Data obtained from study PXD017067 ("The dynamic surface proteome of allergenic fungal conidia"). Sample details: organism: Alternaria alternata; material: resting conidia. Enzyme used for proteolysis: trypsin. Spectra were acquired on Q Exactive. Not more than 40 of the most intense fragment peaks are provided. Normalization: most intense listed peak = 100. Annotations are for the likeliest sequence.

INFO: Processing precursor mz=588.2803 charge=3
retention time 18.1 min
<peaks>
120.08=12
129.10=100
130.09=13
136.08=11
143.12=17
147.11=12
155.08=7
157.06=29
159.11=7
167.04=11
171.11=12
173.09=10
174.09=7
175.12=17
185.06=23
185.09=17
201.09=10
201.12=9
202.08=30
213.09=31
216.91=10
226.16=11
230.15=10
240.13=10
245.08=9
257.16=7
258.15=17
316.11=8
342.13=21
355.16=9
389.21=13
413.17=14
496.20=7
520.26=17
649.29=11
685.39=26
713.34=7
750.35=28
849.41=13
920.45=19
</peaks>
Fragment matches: y1-H2O 129.10, y1-NH3 130.09, y1 147.11, a2 174.09, b2-NH3 185.06, b2 202.08, y2-H2O 257.16, y2-NH3 258.15, int. DEA 316.11, int. PDE 342.13, y3 389.21, int. PDEA 413.17, y4 520.26, y5 649.29, y6 750.35, y7 849.41, y8 920.45
Best hit: SNPDEATKAVTEMNQK
Assignment confidence: 0.99
Molecular formula: C71H119N21O29S
Calculated monoisotopic mass: 1761.8203 Da
Error: -0.7 ppm
Intensity explained: 54%
Cleavages seen: 8 of 15
Neutral mass: 1761.819 Da
Specificity: one end was not made by the enzyme